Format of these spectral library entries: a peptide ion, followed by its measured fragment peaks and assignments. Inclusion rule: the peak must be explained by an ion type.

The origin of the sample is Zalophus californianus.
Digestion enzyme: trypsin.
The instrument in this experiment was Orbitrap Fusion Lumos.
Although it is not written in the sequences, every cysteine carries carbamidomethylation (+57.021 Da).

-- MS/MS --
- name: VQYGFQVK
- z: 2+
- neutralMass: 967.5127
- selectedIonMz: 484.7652
# m/z,相対強度,帰属
101.071,0.115,immonium Q
120.081,0.458,immonium F
129.103,0.128,y1-H2O
130.087,0.078,y1-NH3
136.076,0.134,immonium Y
147.113,0.156,y1
200.140,0.096,a2
211.109,0.345,b2-NH3
228.136,0.503,b2
246.183,0.163,y2
333.158,0.222,int(GFQ)
356.231,0.110,y3-H2O
357.216,0.135,y3-NH3
368.163,0.137,int(YGF)
374.242,0.130,y3
496.222,0.293,int(QYGF)
521.312,0.129,y4
578.334,0.432,y5
595.291,0.087,b5
741.396,1.000,y6
852.430,0.301,y7-NH3
869.457,0.081,y7
Probability: 99%

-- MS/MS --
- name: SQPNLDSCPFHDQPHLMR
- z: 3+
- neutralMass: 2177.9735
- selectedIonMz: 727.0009
# m/z,相対強度,帰属
175.120,0.309,y1
184.109,0.124,int(PN-CO)
199.072,0.088,b2-NH3
200.141,0.090,int(NL-CO)
212.104,0.730,int(PN)
216.099,0.527,b2
228.136,0.084,int(NL)
306.161,0.155,y2
325.189,0.149,int(PNL)
419.246,0.129,y3
440.217,0.245,y7-NH3^2
497.218,0.082,int(PFHD)
517.257,0.222,y8^2
556.307,0.089,y4
639.318,0.499,y10^2
653.359,0.760,y5
710.826,0.074,y11-NH3^2
719.334,0.126,y11^2
762.850,0.355,y12^2
764.391,0.202,y6-NH3
781.418,0.753,y6
820.364,0.392,y13^2
876.906,0.333,y14^2
896.444,0.613,y7
925.420,0.116,y15-NH3^2
933.928,0.353,y15^2
973.450,0.086,y16-H2O^2
982.454,0.669,y16^2
1033.505,0.519,y8
1180.574,0.160,y9
1277.628,1.000,y10
1437.656,0.125,y11
1524.687,0.172,y12
1639.717,0.139,y13
Probability: 99%

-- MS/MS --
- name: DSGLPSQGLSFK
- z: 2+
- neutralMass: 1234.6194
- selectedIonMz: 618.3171
# m/z,相対強度,帰属
120.081,0.205,immonium F
129.103,0.270,y1-H2O
130.087,0.090,y1-NH3
147.113,0.221,y1
185.057,0.268,b2-H2O
242.078,0.852,b3-H2O
260.089,0.309,b3
373.174,0.092,b4
381.215,0.088,y3
432.238,0.144,y8^2
551.322,0.176,y5
766.413,0.183,y7
845.455,0.141,y8-H2O
863.466,1.000,y8
Probability: 99%

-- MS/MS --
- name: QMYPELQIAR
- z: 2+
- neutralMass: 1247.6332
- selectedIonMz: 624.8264
# m/z,相対強度,帰属
136.076,0.496,immonium Y
175.120,0.132,y1
199.109,0.072,int(PE-CO)
215.140,0.177,int(EL-CO)
227.104,0.126,int(PE)
232.113,0.176,a2
242.097,0.252,b2-H2O
243.135,0.109,int(EL)
246.157,0.044,y2
260.108,0.145,b2
340.189,0.040,int(PEL)
359.243,0.045,y3
405.162,0.069,b3-H2O
413.745,0.145,y7^2
423.172,0.089,b3
468.248,0.064,int(PELQ)
487.301,0.085,y4
600.386,0.237,y5
615.822,0.058,parent-H2O^2
616.323,0.088,parent-H2O^2+i
729.428,0.157,y6
809.456,0.047,y7-NH3
826.482,1.000,y7
972.511,0.032,y8-NH3
989.544,0.390,y8
Probability: 99%